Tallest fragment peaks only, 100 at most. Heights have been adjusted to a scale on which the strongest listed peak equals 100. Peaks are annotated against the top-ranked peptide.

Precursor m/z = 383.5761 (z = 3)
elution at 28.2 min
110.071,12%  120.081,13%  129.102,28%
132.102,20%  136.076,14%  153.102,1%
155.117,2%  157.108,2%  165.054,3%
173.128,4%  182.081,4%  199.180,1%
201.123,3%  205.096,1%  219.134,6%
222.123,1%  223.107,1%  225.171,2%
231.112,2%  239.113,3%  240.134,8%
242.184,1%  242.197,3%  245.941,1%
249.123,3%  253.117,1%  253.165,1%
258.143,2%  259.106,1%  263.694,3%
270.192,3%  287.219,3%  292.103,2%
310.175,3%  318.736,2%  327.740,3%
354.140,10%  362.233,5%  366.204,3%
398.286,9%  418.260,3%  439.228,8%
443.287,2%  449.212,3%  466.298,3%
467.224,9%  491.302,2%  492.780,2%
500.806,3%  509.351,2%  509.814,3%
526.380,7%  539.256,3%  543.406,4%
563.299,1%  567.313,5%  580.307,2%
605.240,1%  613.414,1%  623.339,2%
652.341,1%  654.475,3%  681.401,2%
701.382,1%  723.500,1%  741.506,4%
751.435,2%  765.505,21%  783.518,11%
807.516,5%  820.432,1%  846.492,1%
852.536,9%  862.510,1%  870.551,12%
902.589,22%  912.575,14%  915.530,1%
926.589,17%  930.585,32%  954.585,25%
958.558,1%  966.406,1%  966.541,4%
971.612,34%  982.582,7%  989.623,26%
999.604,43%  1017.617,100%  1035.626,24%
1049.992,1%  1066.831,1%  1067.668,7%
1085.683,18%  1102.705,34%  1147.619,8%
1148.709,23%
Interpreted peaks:
mz,ion
132.102,y1
219.134,y2
366.204,y3
623.339,y5
751.435,y6
270.192,b2
398.286,b3
526.380,b4
263.694,b4^2+
654.475,b5
327.740,b5^2+
783.518,b6
930.585,b7
1017.617,b8
201.123,y2-18
862.510,y7-17
253.165,b2-17
509.351,b4-17
318.736,b5-18^2+
765.505,b6-18
912.575,b7-18
999.604,b8-18
242.197,a2
902.589,a7
989.623,a8
1148.709,parent
120.081,immonium F
Putative peptide: RLKKKEFSL - near certain
Mods: none
Error: -1.1 ppm
Explained intensity: 49%
Backbone bonds with an ion: 7 of 8
From protein: Protein PRR14L (PRR14L, Q5THK1)
Observed mass: 1147.706 Da
Probably co-isolated: HTDILKEKY (3+), giving y1 182.081, b2 239.113, y2 310.175, b3 354.140, b4 467.224, y4 567.313, b5 580.307

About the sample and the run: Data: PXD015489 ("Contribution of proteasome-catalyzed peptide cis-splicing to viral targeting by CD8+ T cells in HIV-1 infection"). Sample species: Homo sapiens. Take into account that no protease digestion was applied to these peptides. Measured on Orbitrap Fusion Lumos.